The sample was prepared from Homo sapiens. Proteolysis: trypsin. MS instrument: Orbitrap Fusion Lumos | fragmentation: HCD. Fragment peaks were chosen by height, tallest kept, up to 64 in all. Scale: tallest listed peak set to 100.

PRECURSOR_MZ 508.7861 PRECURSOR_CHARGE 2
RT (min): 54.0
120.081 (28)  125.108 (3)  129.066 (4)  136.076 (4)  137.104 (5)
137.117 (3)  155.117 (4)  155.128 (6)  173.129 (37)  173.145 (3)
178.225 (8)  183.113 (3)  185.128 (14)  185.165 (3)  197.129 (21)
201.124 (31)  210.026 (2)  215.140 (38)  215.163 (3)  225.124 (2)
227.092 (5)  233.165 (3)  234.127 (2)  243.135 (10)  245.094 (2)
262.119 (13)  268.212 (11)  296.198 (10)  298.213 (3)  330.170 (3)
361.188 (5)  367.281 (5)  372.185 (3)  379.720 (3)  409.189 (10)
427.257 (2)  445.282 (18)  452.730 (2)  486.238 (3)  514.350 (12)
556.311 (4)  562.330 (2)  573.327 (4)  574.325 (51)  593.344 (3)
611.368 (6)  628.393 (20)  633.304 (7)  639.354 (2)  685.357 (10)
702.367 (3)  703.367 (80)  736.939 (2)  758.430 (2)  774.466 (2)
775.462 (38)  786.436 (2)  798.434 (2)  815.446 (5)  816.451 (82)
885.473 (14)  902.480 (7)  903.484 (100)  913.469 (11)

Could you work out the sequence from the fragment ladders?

The precursor sits at m/z 508.7861 with charge 2+, so the neutral mass is 1015.558 Da.

Reading the y ions from the C-terminus, with water plus a proton (19.018) as the start:
y1 185.128: +166.110 = R(+10.01)
y2 298.213: +113.085 = L/I
y3 445.282: +147.069 = F
y4 574.325: +129.043 = E
y5 703.367: +129.042 = E
y6 816.451: +113.084 = L/I
y7 903.484: +87.033 = S
Difference between MH+ and the last y ion: 113.08 = L/I

So the match is LSLEEFIR[+10.0083], and its mass works out to 1015.558 Da. These steps cannot tell L from I.

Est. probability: 99%
Fragment ions: 903.484 is y7; 816.451 is y6; 703.367 is y5; 574.325 is y4; 215.140 is internal LE-CO; 173.129 is a2; 201.124 is b2; 120.081 is immonium F; 445.282 is y3; 185.128 is y1; 885.473 is y7-H2O; 243.135 is internal LE; 296.198 is b3-H2O; 685.357 is y5-H2O; 556.311 is y4-H2O; 298.213 is y2; 330.170 is internal SLE; 183.113 is b2-H2O; 798.434 is y6-H2O; 225.124 is internal LE-H2O